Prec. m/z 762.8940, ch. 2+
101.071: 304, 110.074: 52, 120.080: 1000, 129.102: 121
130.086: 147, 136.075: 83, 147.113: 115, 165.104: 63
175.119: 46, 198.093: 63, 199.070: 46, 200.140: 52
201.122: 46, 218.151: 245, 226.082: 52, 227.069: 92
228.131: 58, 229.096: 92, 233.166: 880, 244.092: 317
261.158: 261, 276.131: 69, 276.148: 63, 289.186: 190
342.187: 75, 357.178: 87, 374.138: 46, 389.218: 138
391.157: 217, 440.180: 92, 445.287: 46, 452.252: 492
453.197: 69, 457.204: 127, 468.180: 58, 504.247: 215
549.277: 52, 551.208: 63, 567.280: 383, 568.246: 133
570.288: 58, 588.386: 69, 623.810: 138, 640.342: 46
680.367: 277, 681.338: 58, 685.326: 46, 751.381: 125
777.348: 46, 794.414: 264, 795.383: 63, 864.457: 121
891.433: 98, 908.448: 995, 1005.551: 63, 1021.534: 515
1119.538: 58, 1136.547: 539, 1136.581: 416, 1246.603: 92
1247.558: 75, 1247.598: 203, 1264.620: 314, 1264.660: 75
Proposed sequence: LFQDINNLDYAAK (prob. 99%)
Modifications: none
Theoretical neutral mass: 1523.7620 Da
Precursor mass error: +7.5 ppm
Bond coverage: 11 of 12
Observed mass: 1523.773 Da
Order not shown by the fragments: L1-F2
Marked peaks:
101.071: 304 "imm Q", 110.074: 52 "unassigned", 120.080: 1000 "imm F", 129.102: 121 "y1-H2O"
130.086: 147 "y1-NH3", 136.075: 83 "imm Y", 147.113: 115 "y1", 165.104: 63 "unassigned"
175.119: 46 "unassigned", 198.093: 63 "unassigned", 199.070: 46 "unassigned", 200.140: 52 "y2-H2O"
201.122: 46 "y2-NH3", 218.151: 245 "y2", 226.082: 52 "unassigned", 227.069: 92 "unassigned"
228.131: 58 "unassigned", 229.096: 92 "internal NN", 233.166: 880 "a2", 244.092: 317 "internal QD"
261.158: 261 "b2", 276.131: 69 "unassigned", 276.148: 63 "unassigned", 289.186: 190 "y3"
342.187: 75 "unassigned", 357.178: 87 "internal QDI", 374.138: 46 "unassigned", 389.218: 138 "b3"
391.157: 217 "unassigned", 440.180: 92 "unassigned", 445.287: 46 "unassigned", 452.252: 492 "y4"
453.197: 69 "unassigned", 457.204: 127 "internal DINN", 468.180: 58 "unassigned", 504.247: 215 "b4"
549.277: 52 "y5-H2O", 551.208: 63 "unassigned", 567.280: 383 "y5", 568.246: 133 "unassigned"
570.288: 58 "unassigned", 588.386: 69 "unassigned", 623.810: 138 "y11-H2O++", 640.342: 46 "unassigned"
680.367: 277 "y6", 681.338: 58 "unassigned", 685.326: 46 "unassigned", 751.381: 125 "unassigned"
777.348: 46 "unassigned", 794.414: 264 "y7", 795.383: 63 "unassigned", 864.457: 121 "unassigned"
891.433: 98 "y8-NH3", 908.448: 995 "y8", 1005.551: 63 "unassigned", 1021.534: 515 "y9"
1119.538: 58 "y10-NH3", 1136.547: 539 "y10", 1136.581: 416 "unassigned", 1246.603: 92 "y11-H2O"
1247.558: 75 "unassigned", 1247.598: 203 "y11-NH3", 1264.620: 314 "y11", 1264.660: 75 "unassigned"

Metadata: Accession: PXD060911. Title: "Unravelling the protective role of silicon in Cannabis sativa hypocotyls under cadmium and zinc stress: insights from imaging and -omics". Sample: Cannabis sativa. Recorded for this sample: material: hypocotyl; treatment: cadmium + silicon. enzyme=trypsin. Instrument: TripleTOF 6600; fragmentation: CID.